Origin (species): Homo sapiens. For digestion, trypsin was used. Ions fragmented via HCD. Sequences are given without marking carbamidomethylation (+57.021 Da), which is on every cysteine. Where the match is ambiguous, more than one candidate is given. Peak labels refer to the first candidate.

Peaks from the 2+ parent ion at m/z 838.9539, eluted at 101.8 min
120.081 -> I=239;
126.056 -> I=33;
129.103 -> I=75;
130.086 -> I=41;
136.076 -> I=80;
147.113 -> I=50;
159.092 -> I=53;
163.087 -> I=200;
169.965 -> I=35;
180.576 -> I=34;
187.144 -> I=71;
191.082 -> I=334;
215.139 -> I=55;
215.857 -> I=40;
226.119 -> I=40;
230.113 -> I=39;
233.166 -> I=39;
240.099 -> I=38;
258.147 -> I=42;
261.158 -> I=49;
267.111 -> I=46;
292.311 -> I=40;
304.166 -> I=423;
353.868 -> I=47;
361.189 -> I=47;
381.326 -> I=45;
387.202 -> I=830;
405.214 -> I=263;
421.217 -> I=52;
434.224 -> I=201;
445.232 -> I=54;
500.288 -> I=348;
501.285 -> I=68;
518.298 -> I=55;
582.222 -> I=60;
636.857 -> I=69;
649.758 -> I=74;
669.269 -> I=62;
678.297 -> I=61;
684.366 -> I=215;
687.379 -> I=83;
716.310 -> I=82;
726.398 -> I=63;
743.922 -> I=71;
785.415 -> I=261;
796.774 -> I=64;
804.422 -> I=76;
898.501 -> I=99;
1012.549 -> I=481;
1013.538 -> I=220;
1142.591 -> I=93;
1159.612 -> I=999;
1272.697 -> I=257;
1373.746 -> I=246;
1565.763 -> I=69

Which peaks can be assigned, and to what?
y1 +K (147.11); y4 +SAE (434.22); y6 +HI (684.37); y7 +T (785.42); y8 +L (898.50); y9 +N (1012.55); y10 +F (1159.61); y11 +I (1272.70); y11²⁺ (636.86); y12 +T (1373.75); y12²⁺ (687.38); y13²⁺ +L (743.92); b1 +[+43.0058]-F (191.08); b2 +L (304.17); b3 +T (405.21); b4 +I (518.30); y1-H2O (129.10); y1-NH3 (130.09); y2-H2O (258.15); y10-NH3 (1142.59); b3-H2O (387.20); b4-H2O (500.29); a1 (163.09); internal-LT-CO (187.14); internal-LT (215.14); internal-IF-CO (233.17); internal-IF (261.16); imm F (120.08)

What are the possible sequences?
[+43.0058]-FLTIFNLTHISAEK [0.99]

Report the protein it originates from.
Genetic suppressor element 1 (GSE1, Q14687), residues 866 to 879.